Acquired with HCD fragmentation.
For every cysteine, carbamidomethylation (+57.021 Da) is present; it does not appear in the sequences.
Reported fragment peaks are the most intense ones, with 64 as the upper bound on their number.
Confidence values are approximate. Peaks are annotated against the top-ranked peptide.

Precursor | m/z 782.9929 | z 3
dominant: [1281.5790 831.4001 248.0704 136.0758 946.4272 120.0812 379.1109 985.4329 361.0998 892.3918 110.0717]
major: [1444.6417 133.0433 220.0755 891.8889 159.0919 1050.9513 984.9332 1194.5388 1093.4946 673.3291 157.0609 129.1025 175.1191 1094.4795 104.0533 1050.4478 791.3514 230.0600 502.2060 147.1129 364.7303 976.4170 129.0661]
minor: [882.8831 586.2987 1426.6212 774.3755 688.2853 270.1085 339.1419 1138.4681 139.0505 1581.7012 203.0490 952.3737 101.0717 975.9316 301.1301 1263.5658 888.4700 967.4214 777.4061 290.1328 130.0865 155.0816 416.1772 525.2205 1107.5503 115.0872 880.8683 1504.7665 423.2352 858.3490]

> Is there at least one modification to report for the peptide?
Modifications to report: none.

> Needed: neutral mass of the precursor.
Neutral mass = 3 × (m/z − 1.00728) = 2345.957 Da.

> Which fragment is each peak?
y(1) +R (175.1191), y(3) +TF (423.2352), y(4) +Y (586.2987), y(5) +S (673.3291), y(6) +T (774.3755), y(7) +G (831.4001), y(8) +D (946.4272), y(9) +F (1093.4946), y(10) +T (1194.5388), y(11) +S (1281.5790), y(12) +Y (1444.6417), y(13) +H (1581.7012), y(13)^2 (791.3514), y(16)^2 +GGS (891.8889), y(17)^2 +W (984.9332), y(18)^2 +M (1050.4478), b(2) +CS (248.0704), b(3) +M (379.1109), y(11)-H2O (1263.5658), y(12)-H2O (1426.6212), y(16)-H2O^2 (882.8831), y(17)-H2O^2 (975.9316), y(17)-NH3^2 (976.4170), b(2)-H2O (230.0600), b(3)-H2O (361.0998), a(1) (133.0433), a(2) (220.0755), int HY (301.1301), int GGSH (339.1419), immonium M (104.0533), immonium H (110.0717), immonium F (120.0812), immonium Y (136.0758), immonium W (159.0919), y(16)^2 M+1 (892.3918), y(17)^2 M+1 (985.4329), y(18)^2 M+1 (1050.9513)

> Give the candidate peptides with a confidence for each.
  CSMWGGSHYSTFDGTSYTFR [0.99]

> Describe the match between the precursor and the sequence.
The m/z should be 782.9896 in theory, so the error is +4.2 ppm.